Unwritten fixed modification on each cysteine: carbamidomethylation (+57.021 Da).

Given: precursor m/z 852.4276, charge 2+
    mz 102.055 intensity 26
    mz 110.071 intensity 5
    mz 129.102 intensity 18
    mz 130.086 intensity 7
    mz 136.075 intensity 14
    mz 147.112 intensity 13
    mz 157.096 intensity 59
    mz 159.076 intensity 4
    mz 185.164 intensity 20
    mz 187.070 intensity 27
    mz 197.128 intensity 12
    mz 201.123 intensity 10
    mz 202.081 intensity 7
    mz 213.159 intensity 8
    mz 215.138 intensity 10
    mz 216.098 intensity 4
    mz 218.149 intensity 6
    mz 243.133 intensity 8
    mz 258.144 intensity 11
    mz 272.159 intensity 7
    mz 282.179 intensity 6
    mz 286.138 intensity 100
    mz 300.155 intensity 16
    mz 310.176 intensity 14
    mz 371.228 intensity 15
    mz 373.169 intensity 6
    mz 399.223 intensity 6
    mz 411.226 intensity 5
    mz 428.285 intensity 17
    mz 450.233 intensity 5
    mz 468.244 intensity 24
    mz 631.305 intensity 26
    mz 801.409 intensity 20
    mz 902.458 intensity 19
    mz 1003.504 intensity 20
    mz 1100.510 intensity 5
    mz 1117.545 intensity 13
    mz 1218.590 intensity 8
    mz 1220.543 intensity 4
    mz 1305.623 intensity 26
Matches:
1) VGEISTNTTGLYGTYK (99%)
Modified residues: none
Elemental formula: C75H118N18O27
Calculated mass: 1702.8414 Da
Intensity explained: 86%
Cleavages seen: 13 of 15
Observed mass: 1702.841 Da
Order not shown by the fragments: V1-G2, G10-L11
Annotation: 102.055 is imm. E, 129.102 is a2, 130.086 is y1-NH3, 136.075 is imm. Y, 147.112 is y1, 157.096 is b2, 159.076 is internal TG, 187.070 is internal GE, 201.123 is internal IS, 215.138 is internal EI-CO, 216.098 is internal TN, 243.133 is internal EI, 258.144 is a3, 272.159 is internal TGL, 286.138 is b3, 300.155 is internal GEI, 310.176 is y2, 371.228 is a4, 399.223 is b4, 411.226 is y3, 450.233 is y4-H2O, 468.244 is y4, 631.305 is y5, 801.409 is y7, 902.458 is y8, 1003.504 is y9, 1100.510 is y10-NH3, 1117.545 is y10, 1218.590 is y11, 1305.623 is y12

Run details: The peptides come from proteins digested with trypsin. The instrument used was Q Exactive. These are deconvoluted peaks, so an ion of higher charge, the precursor included, can appear at its 1+ m/z.